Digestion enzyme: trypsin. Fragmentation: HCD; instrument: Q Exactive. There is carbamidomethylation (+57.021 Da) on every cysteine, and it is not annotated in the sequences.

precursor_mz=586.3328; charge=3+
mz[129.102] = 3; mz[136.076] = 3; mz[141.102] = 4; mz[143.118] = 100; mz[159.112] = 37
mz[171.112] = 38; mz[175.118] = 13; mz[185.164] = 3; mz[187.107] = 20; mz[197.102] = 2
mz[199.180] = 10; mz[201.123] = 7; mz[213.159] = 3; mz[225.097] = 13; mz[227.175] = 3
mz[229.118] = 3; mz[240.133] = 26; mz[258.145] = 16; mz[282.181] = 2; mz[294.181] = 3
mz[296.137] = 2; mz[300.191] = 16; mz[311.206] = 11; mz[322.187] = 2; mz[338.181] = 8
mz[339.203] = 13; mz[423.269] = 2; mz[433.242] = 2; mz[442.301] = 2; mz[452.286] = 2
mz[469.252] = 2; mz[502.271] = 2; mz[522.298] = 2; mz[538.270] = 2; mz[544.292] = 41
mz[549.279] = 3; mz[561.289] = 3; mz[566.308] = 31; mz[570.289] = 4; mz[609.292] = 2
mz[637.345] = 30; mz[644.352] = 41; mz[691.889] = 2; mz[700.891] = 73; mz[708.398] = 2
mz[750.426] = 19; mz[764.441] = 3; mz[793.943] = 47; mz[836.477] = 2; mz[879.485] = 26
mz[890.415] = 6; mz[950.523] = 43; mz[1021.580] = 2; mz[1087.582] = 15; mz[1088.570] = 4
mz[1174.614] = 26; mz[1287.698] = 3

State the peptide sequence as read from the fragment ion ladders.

The precursor at m/z 586.3328, charge 3+, has a neutral mass of 1755.977 Da.

The y ladder begins at 19.018 (water plus a proton) and is read from the C-terminus:
y1 175.118: +156.100 = R
y2 322.187: +147.069 = F
y3 469.252: +147.065 = F
y4 566.308: +97.056 = P
y5 637.345: +71.037 = A
y? 879.485: +242.140 = possibly E + L/I, or K + N
y? 950.523: +71.038 = A
y? 1087.582: +137.059 = H
y? 1174.614: +87.032 = S
y? 1287.698: +113.084 = L/I
End of the y ladder to MH+: 469.29 = an open gap

Stepping through the b ions from the N-terminus, beginning from a proton (1.007):
b2 171.112: +170.105 = possibly A + V, or G + L/I
b3 258.145: +87.033 = S

b 258.145 plus y 1287.698 differs from the neutral mass plus two protons by 212.15 = possibly L/I + V

What the steps support is (170.105 Da)S(212.15 Da)LSHA(242.140 Da)APFFR; they leave the rest open. L stands for leucine or isoleucine, which have the same mass.

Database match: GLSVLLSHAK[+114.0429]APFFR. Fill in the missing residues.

The gap of 170.105 is GL, calculated 170.106.
The gap of 212.15 is VL, calculated 212.152.
The gap of 242.140 is K[+114.0429], calculated 242.138.
Total: 1755.978 Da calculated, 1755.977 Da from the precursor.

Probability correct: 0.99
Marked peaks:
a2	143.118
int SV-CO	159.112
b2	171.112
y1	175.118
int VL-CO	185.164
int SV	187.107
int SH-CO	197.102
int LL-CO	199.180
int LS	201.123
int VL	213.159
int SH	225.097
int LL	227.175
b3-H2O	240.133
b3	258.145
int LSV-H2O	282.181
int SHA	296.137
int LSV	300.191
y2	322.187
int LSH	338.181
b4-H2O	339.203
b5-H2O	452.286
y3	469.252
int SHAK[+114.0429]	538.270
y8++	544.292
y4-NH3	549.279
y4	566.308
y5	637.345
y10++	644.352
y11-H2O++	691.889
y11++	700.891
y12++	750.426
y13++	793.943
y6	879.485
y7	950.523
y8	1087.582
y9	1174.614
y10	1287.698